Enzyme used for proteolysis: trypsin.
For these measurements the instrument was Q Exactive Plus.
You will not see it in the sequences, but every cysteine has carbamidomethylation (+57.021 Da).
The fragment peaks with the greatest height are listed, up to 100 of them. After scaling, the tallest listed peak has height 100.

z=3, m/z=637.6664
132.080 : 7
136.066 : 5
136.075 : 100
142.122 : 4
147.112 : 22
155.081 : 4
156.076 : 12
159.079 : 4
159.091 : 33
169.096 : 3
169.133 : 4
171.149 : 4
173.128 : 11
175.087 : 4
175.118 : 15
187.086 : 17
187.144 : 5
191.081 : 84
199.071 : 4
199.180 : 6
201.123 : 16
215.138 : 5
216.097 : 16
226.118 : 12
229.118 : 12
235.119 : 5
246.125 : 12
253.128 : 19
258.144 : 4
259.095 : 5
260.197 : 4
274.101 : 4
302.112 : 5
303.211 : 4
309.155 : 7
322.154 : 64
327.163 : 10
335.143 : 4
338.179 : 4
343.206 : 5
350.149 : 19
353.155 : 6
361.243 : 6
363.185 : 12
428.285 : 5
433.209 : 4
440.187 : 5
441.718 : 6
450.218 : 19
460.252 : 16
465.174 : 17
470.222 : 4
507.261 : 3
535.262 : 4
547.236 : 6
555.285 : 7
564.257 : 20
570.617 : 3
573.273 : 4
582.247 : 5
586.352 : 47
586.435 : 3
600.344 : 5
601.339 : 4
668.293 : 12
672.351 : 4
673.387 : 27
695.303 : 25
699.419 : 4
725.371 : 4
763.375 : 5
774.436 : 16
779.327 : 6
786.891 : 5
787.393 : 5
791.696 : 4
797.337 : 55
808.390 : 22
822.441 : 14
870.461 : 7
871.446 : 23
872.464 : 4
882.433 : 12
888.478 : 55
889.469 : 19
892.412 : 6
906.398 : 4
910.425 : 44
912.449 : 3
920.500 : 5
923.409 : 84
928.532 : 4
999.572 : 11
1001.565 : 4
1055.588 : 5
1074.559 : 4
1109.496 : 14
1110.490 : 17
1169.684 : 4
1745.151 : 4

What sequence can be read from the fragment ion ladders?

The precursor has m/z 637.6664 and charge 3+, which gives a neutral mass of 1909.977 Da.

Beginning at water plus a proton (19.018), read the y ions from the C-terminus:
y1 147.112: +128.094 = K
y2 260.197: +113.085 = L/I
y3 361.243: +101.046 = T
y5 586.352: +225.109 = a gap that could be P + Q
y6 673.387: +87.035 = S
y7 774.436: +101.049 = T
y8 888.478: +114.042 = N
y9 1001.565: +113.087 = L/I
Beyond the last y ion, up to the whole peptide (MH+): 909.42 = a gap that this step does not resolve

The b series is read from the N-terminus and starts from a proton (1.007):
b2 216.097: +215.090 = a gap that could be N + T, or Q + S
b3 353.155: +137.058 = H
b4 440.187: +87.032 = S
b6 668.293: +228.106 = a gap that could be D + L/I, or E + V, or M + P
b7 797.337: +129.044 = E
b8 910.425: +113.088 = L/I

These singly charged ions give only part of the sequence: [215.090]HS[228.106]ELLNTS[225.109]TLK. L is written for L/I.

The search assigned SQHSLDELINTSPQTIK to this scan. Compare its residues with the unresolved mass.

SQ weighs 215.091, for the gap of 215.090.
LD weighs 228.111, for the gap of 228.106.
PQ weighs 225.111, for the gap of 225.109.
Its calculated mass is 1909.975 Da, and the precursor gives 1909.977.

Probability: 0.99
Peaks accounted for: {"b7": 797.337, "y8": 888.478, "y5": 586.352, "b8": 910.425, "y6": 673.387, "y8-NH3": 871.446, "y1": 147.112, "b2": 216.097, "y7": 774.436, "b6": 668.293, "a8": 882.433, "int PQT": 327.163, "y8-H2O": 870.461, "int PQT-H2O": 309.155, "b7-H2O": 779.327, "y3": 361.243, "b8-H2O": 892.412, "b3": 353.155, "b4": 440.187, "b5-H2O": 535.262, "int HSL": 338.179, "y9": 1001.565, "b3-H2O": 335.143, "b2-NH3": 199.071, "y2": 260.197}